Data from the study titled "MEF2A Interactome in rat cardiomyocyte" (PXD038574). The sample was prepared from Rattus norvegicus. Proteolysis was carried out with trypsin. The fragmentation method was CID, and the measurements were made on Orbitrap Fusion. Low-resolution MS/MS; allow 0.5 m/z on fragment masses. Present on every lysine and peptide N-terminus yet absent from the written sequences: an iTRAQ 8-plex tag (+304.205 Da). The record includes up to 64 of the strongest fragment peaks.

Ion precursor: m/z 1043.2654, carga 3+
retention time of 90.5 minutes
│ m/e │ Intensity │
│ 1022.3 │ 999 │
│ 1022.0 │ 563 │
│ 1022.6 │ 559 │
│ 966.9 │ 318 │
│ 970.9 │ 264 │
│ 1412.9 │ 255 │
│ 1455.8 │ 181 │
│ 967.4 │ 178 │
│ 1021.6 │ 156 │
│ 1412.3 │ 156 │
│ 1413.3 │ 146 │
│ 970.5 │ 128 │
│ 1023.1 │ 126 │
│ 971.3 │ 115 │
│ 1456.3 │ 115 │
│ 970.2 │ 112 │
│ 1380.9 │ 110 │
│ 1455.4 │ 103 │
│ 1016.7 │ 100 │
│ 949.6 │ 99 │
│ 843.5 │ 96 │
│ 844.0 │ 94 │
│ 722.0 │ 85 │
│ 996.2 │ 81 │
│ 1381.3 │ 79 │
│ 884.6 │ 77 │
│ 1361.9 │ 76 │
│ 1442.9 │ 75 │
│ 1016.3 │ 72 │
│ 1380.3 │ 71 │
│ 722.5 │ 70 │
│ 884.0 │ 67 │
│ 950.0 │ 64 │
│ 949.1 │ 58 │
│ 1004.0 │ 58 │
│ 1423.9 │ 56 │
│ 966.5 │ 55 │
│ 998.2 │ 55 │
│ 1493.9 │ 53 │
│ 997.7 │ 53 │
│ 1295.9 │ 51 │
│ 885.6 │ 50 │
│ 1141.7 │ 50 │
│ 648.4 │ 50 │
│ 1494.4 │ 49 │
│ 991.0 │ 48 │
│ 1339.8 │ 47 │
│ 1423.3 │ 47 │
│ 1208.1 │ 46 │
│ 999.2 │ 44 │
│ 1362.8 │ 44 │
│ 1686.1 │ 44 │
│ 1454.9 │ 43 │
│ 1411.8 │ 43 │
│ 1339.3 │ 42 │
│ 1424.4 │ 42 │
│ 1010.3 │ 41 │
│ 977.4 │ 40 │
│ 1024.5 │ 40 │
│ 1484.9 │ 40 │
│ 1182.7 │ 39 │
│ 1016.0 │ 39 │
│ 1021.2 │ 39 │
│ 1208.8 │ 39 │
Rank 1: FKGQILM[Oxidation]PNIGYGSNKK
Estimated confidence: 99%
Formula: C114[13C]28H235N35[15N]4O36S
Calculated monoisotopic mass: 3126.8298 Da
Matched intensity: 26%
Backbone bonds with an ion: 8 of 16
Neutral mass: 3126.774 Da
Fragment assignments:
b6^2+	648.4
b7^2+	722.0
y10^2+	843.5
b10^2+	884.0
b2	884.6
b2 isotope	885.6
y3	997.7
b13^2+	1022.3
y5	1141.7
b5	1182.7
b6	1295.9
y7	1361.9
y7 isotope	1362.8
b7	1442.9
y10	1686.1